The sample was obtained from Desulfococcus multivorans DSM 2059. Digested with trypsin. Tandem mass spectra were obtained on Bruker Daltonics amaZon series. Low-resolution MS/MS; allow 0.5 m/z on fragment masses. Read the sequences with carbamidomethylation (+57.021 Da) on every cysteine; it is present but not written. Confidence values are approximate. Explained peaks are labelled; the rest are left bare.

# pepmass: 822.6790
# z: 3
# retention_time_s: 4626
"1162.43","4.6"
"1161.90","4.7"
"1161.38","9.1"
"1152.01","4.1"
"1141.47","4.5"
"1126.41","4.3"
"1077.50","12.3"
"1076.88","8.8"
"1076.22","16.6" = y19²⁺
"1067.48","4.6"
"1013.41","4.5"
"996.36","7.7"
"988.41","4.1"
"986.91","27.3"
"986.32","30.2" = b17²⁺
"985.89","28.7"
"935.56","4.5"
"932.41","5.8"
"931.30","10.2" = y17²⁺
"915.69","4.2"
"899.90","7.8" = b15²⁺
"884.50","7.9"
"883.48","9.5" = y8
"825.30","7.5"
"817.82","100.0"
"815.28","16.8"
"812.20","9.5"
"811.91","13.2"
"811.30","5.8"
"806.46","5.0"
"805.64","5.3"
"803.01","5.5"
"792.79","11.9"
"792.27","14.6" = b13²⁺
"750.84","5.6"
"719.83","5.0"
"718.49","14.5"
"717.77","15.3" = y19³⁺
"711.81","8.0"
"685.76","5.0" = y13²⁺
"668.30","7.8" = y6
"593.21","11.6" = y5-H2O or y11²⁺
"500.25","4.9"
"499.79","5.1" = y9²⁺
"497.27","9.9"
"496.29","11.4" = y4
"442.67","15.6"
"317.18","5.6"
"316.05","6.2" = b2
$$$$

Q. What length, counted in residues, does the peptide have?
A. The peptide has 21 residues.

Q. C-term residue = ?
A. K, lysine.

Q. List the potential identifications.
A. WECETVYKGEGEDSKGDFMAK (very high, 99%)

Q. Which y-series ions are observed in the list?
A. y4, y6, y8, y9, y13, y17 and y19.

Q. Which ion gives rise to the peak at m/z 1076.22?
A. The signal at m/z 1076.22 corresponds to y19²⁺, namely the last 19 residues (CETVYKGEGEDSKGDFMAK), charge 2+.

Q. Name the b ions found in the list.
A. b2, b13, b15 and b17.

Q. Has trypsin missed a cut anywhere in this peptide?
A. 2: after K8 and K15.